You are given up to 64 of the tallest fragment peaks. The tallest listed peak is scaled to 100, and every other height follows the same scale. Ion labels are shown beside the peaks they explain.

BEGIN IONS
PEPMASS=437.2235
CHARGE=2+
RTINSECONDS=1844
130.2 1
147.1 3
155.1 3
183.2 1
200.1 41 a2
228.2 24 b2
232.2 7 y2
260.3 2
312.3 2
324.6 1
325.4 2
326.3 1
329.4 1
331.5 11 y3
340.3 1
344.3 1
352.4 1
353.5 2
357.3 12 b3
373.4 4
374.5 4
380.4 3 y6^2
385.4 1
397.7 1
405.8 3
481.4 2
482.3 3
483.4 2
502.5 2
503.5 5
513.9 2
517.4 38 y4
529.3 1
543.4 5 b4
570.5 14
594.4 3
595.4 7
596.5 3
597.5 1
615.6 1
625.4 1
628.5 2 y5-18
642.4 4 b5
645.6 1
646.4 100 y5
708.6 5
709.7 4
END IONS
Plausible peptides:
1) (+57.02)-GLEWVGR [0.80]
Neutral mass: 872.432 Da

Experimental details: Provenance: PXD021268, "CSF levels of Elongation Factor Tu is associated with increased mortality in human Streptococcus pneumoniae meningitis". The sample comes from Homo sapiens. The sample: material: cerebrospinal fluid; clinical group: pneumococcal meningitis; time: hospital admission, before antibiotics. Protease: trypsin. Tandem mass spectra were obtained on LTQ Orbitrap by means of CID fragmentation. Fragment masses are of low resolution, good to about 0.5 m/z.